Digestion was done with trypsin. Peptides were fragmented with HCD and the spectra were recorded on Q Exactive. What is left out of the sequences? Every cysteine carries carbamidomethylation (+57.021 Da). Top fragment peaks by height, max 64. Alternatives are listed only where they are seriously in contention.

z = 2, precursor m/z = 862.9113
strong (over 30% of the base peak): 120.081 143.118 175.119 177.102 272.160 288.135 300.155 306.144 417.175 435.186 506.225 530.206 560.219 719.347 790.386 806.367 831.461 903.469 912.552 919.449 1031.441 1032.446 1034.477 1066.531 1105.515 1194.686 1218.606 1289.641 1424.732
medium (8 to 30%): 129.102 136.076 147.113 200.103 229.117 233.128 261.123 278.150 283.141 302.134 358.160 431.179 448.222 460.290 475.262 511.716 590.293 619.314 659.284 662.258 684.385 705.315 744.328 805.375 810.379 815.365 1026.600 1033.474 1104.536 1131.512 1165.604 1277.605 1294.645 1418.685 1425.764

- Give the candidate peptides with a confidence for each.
  SDVEEVYLADRPANF (confidence 0.99)

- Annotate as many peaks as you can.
  imm(F) 120.08, imm(Y) 136.08, PAN internal 283.14, LAD internal 300.16, b3 302.13, VEE internal 358.16, b4 431.18, y4 448.22, b5 560.22, b6 659.28, y6 719.35, y7 790.39, y14-H2O^2+ 810.38, y8 903.47, y9 1066.53, y10 1165.60, b11 1277.61, y11 1294.65

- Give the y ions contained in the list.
  y4, y6, y7, y8, y9, y10 and y11.